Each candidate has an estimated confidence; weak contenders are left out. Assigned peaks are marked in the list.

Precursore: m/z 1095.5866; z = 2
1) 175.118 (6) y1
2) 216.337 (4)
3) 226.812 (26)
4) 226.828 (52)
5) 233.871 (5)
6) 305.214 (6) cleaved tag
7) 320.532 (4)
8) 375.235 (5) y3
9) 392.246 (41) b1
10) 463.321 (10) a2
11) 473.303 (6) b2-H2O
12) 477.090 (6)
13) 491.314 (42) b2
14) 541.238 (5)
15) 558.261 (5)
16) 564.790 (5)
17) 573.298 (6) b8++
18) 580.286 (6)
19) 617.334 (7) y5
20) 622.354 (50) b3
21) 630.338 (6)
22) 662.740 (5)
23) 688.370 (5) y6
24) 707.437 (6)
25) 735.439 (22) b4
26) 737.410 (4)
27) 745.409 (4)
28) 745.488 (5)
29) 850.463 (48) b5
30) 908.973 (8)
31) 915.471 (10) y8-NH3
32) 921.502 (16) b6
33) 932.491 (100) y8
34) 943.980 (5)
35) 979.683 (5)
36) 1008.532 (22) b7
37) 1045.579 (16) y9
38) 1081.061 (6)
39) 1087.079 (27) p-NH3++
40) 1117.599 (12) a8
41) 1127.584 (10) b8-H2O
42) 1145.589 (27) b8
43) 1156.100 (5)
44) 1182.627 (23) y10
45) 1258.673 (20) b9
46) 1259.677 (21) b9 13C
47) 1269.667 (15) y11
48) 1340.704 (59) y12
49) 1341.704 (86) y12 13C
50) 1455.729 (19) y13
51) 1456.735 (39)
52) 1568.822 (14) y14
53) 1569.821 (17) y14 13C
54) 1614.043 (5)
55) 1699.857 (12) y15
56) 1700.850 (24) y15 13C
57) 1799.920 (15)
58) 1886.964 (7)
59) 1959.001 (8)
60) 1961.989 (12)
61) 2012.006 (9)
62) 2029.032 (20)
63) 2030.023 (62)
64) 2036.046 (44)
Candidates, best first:
1. [TMTpro]-SVMIDASHLPFAQNISR (prob. 99%)
Mods: a TMTpro tag on the N-terminus; Share of listed intensity explained: 67%; Measured neutral mass: 2189.159 Da; Order taken from the database: P10-F11, Q13-N14, I15-S16

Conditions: The protein sample was treated with trypsin for digestion. What were the spectra measured on? Orbitrap Fusion Lumos.